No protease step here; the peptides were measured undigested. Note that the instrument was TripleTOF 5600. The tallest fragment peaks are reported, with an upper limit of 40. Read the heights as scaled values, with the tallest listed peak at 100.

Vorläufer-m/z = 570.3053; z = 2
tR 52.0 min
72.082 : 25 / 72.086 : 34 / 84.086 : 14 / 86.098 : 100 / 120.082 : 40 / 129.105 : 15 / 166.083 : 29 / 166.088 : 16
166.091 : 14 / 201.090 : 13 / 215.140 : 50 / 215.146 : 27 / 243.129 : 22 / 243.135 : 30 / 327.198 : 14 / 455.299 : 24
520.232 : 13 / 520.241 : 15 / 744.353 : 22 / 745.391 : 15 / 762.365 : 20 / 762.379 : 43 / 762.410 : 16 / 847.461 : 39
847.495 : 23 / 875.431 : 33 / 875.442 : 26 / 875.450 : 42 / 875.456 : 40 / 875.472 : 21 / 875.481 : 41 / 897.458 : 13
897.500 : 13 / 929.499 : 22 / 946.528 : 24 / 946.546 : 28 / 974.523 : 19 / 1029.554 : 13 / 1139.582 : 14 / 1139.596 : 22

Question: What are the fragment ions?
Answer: 86.098 imm. L/I | 215.140 a2 | 762.379 b6 | 875.456 b7 | 120.082 imm. F | 847.461 a7 | 243.135 b2 | 946.546 a8 | 72.082 imm. V | 455.299 int(KNLV) | 1139.596 precursor | 744.353 b6-18 | 974.523 b8 | 166.088 y1 | 520.241 b4 | 327.198 int(NLV) | 897.500 y7

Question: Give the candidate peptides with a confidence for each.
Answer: LENYKNLVF
Conf.: 99%